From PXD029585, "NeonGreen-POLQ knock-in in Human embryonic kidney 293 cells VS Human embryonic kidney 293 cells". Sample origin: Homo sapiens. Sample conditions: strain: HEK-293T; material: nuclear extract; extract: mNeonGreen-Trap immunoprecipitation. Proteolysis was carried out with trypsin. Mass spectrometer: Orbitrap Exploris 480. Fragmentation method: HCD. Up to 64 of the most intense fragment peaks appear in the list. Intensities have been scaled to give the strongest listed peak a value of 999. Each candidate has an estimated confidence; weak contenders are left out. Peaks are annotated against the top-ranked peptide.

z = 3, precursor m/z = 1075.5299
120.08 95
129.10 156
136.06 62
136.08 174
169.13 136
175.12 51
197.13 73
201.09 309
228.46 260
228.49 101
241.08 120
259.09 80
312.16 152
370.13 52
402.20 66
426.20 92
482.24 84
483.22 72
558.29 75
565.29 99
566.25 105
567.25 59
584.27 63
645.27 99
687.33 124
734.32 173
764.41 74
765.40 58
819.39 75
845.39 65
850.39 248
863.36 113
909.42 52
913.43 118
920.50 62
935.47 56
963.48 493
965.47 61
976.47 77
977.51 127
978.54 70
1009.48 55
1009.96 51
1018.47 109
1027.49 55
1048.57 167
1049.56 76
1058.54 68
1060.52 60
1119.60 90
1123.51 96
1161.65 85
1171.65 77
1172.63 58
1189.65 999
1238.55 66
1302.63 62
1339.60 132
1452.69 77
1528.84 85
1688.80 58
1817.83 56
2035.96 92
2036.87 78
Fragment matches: 734.32 y6, 863.36 y7 +E, 976.47 y8 +L, 1123.51 y9 +F, 1238.55 y10 +D, 1339.60 y11 +T, 1452.69 y12 +L, 2035.96 y18, 1018.47 y18(2+), 402.20 b4, 558.29 b6 +GV, 687.33 b7 +E, 850.39 b8 +Y, 963.48 b9 +L, 482.24 b9(2+), 1189.65 b11 +LI, 201.09 y2-H2O, 1009.48 y18-H2O(2+), 1009.96 y18-NH3(2+), 1058.54 b10-H2O, 1171.65 b11-H2O, 1172.63 b11-NH3, 1161.65 a11, 169.13 int(PV-CO), 197.13 int(PV), 241.08 int(EE-H2O), 259.09 int(EE), 312.16 int(PVD), 426.20 int(PVDN), 483.22 int(PVDNG), 584.27 int(PVDNGT), 120.08 imm. F, 136.08 imm. Y
Candidate peptides:
  KGTDGVEYLLIPVDNGTLTDFLEKEEEEA [0.90]
Mods: none
Elemental formula: C142H222N32O53
Monoisotopic mass: 3223.5660 Da
Precursor mass error: +0.6 ppm
Explained intensity: 64%
Bonds covered: 13 of 28
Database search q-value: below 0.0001
Protein match: Origin recognition complex subunit 2 (ORC2, Q13416)
Location: 549-577
Taxon: Homo sapiens
Precursor neutral mass: 3223.568 Da
Order taken from the database: K1-D4, G5-V6, P12-T17, K24-A29